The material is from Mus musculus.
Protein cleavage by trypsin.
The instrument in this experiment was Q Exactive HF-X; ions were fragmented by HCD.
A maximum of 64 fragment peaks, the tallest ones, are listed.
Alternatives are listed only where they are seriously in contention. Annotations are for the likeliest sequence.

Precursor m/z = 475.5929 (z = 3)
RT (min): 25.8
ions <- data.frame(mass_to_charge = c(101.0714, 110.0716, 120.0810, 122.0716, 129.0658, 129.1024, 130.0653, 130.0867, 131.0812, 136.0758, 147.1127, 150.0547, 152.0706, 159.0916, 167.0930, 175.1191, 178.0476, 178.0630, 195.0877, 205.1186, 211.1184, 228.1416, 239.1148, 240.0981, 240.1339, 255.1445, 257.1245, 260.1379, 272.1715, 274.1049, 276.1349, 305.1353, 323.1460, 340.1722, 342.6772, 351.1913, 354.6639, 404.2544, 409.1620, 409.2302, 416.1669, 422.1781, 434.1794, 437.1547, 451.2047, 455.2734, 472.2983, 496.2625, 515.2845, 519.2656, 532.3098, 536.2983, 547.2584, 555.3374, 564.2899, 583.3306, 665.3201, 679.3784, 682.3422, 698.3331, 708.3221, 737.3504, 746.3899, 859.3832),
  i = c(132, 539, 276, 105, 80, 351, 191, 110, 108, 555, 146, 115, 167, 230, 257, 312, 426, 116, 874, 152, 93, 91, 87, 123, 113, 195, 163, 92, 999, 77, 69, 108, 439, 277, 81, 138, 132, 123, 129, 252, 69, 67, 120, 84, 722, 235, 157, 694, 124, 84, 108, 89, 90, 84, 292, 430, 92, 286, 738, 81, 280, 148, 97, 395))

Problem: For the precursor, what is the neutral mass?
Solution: 1423.757 Da, from (m/z − 1.00728) × 3.

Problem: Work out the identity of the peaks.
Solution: y1 +K at 147.1127; y3 +KE at 404.2544; y4 +Q at 532.3098; y5 +F at 679.3784; b4 at 455.2734; b5 +Q at 583.3306; b6 +Y at 746.3899; y1-H2O at 129.1024; y1-NH3 at 130.0867; y4-NH3 at 515.2845; b2-NH3 at 211.1184; a5 at 555.3374; imm. Q at 101.0714; imm. F at 120.0810; imm. Y at 136.0758

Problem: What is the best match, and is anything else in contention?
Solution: ARLNQYFQKEK
Confidence: firm, 99%
Other candidates: none found